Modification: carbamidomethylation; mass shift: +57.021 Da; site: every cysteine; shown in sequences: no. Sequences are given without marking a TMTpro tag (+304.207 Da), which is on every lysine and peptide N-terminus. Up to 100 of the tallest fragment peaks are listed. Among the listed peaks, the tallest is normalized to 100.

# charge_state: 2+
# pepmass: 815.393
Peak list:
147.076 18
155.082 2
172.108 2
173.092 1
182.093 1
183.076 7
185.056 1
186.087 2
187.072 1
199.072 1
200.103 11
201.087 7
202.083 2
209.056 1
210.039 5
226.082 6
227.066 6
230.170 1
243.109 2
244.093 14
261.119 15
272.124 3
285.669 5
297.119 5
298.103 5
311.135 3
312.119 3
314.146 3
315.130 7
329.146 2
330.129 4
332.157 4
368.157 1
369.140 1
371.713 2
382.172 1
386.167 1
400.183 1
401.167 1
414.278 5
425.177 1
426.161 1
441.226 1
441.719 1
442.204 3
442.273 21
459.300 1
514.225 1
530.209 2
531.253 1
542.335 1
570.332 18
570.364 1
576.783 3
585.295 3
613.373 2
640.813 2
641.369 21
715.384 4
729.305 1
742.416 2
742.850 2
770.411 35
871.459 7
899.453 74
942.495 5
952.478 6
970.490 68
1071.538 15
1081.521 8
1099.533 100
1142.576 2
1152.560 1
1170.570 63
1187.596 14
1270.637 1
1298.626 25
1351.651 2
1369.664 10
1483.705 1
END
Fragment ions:
147.08,y1+
172.11,int(QA-CO)
173.09,int(AE-CO)
183.08,int(AE-H2O)
186.09,int(AN)
200.10,int(QA)
201.09,int(AE)
243.11,y2-H2O+
244.09,y2-NH3+
261.12,y2+
272.12,int(AEA)
311.14,int(QAE-H2O)
312.12,int(AEE-H2O)
314.15,y3-H2O+
315.13,y3-NH3+
329.15,int(QAE)
330.13,int(AEE)
332.16,y3+
400.18,int(AEAQ)
401.17,int(AEEA)
414.28,a1+
442.20,y4-H2O+
442.27,b1+
514.23,y5-NH3+
531.25,y5+
542.34,a2+
570.33,b2+
576.78,b8-H2O++
613.37,a3+
640.81,b9-H2O++
641.37,b3+
742.42,a4+
770.41,b4+
871.46,a5+
899.45,b5+
942.50,a6+
952.48,b6-H2O+
970.49,b6+
1071.54,a7+
1081.52,b7-H2O+
1099.53,b7+
1142.58,a8+
1152.56,b8-H2O+
1170.57,b8+
1270.64,a9+
1298.63,b9+
1351.65,b10-H2O+
1369.66,b10+
1483.71,b11+
Peptide matches:
1. HQAEEAEAQANQ	99%
Modifications: only the fixed ones | Molecular formula: C60[13C]7H105N19[15N]2O26 | Backbone bonds with an ion: 11 of 11 | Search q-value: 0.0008 | Protein match: Myosin heavy chain, cardiac muscle isoform isoform X3 (LOC103050634, A0A9F2QWV4) | Position in protein: 1970-1981 | Species: Python bivittatus | Cleavage: one end was not made by the enzyme | Stretches of unproven order: none

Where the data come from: The sample was obtained from Python bivittatus. Sample details: material: heart ventricle tissue; mixed: pooled feeding timepoints (TMT multiplex). The peptides come from proteins digested with trypsin. For these measurements the instrument was Q Exactive HF-X. Fragment m/z values are singly charged equivalents where a charge could be assigned, and as recorded otherwise.